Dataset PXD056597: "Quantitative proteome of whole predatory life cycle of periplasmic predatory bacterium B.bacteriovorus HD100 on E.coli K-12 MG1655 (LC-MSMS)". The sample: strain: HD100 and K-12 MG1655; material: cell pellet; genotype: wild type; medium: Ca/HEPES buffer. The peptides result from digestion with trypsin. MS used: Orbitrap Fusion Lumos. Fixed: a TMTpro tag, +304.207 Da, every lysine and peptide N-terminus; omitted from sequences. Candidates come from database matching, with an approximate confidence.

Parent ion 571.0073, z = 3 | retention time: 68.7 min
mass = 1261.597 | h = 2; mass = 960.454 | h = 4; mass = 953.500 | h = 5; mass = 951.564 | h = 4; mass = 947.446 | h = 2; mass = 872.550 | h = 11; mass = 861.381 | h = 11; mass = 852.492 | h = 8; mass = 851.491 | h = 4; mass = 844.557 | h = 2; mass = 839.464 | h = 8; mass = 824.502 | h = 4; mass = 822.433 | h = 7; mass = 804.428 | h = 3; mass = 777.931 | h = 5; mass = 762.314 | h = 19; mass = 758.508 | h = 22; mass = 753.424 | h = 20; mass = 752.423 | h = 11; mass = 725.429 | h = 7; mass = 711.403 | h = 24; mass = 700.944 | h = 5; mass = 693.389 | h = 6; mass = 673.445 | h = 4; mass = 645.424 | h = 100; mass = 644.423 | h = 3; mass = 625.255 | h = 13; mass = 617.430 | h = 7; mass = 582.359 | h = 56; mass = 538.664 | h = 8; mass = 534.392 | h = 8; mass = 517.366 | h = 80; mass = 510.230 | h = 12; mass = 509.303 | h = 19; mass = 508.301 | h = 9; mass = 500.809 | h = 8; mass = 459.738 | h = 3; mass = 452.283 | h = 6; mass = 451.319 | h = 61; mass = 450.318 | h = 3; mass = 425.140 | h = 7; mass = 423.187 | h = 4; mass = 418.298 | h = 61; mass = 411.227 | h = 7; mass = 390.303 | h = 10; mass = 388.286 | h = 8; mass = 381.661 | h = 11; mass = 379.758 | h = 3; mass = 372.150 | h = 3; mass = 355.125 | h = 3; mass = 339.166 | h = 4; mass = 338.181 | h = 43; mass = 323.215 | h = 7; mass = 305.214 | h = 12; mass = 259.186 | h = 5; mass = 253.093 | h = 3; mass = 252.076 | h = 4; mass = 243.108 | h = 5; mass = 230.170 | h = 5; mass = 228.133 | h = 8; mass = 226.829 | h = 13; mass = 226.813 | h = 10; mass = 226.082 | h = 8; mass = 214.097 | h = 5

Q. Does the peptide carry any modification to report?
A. None.

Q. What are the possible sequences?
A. LVQLNQEMK
How sure: 99%

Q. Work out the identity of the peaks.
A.
* 451.319 = y1
* 582.359 = y2
* 711.403 = y3
* 839.464 = y4
* 953.500 = y5
* 418.298 = b1
* 517.366 = b2
* 645.424 = b3
* 758.508 = b4
* 872.550 = b5
* 693.389 = y3-H2O
* 822.433 = y4-NH3
* 411.227 = y4-H2O(2+)
* 390.303 = a1
* 617.430 = a3
* 844.557 = a5
* 228.133 = int(VQ)
* 243.108 = int(NQ)
* 372.150 = int(NQE)
* 305.214 = cleaved tag
Probably co-isolated: FGPFVVHDGDYR/3 at m/z 571.63, with y2 338.181, b2 509.303, y4 510.230, y5 625.255, b4 753.424, y6 762.314, b5 852.492, y7 861.381, b6 951.564, y8 960.454, y11 1261.597